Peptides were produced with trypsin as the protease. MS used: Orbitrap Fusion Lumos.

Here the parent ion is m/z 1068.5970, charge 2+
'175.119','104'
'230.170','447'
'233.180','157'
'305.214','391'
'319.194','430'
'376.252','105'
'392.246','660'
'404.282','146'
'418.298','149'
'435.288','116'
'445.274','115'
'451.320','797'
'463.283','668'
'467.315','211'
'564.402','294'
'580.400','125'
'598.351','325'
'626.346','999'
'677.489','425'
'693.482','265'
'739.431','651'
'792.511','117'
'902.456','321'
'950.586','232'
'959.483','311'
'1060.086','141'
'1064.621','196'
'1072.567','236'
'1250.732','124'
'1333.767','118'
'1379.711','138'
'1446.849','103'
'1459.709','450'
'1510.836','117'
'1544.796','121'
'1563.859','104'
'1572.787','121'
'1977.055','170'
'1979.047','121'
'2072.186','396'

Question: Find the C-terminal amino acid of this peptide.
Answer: K, that is, lysine.

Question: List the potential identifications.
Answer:
1) [TMTpro]-SAYLM[Dioxidation]GLNSADLLK[TMTpro]	0.90

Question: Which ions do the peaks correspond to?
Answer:
- y1, 451.320
- y2, 564.402
- y3, 677.489
- y4, 792.511
- y6, 950.586
- y7, 1064.621
- y11, 1510.836
- b1, 392.246
- b2, 463.283
- b3, 626.346
- b4, 739.431
- b5, 902.456
- b6, 959.483
- b7, 1072.567
- b11, 1459.709
- b12, 1572.787
- b2-H2O, 445.274
- a2, 435.288
- a3, 598.351
- a12, 1544.796
- precursor-NH3^2+, 1060.086
- tag ion, 305.214

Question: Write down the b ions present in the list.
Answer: b1, b2, b3, b4, b5, b6, b7, b11 and b12.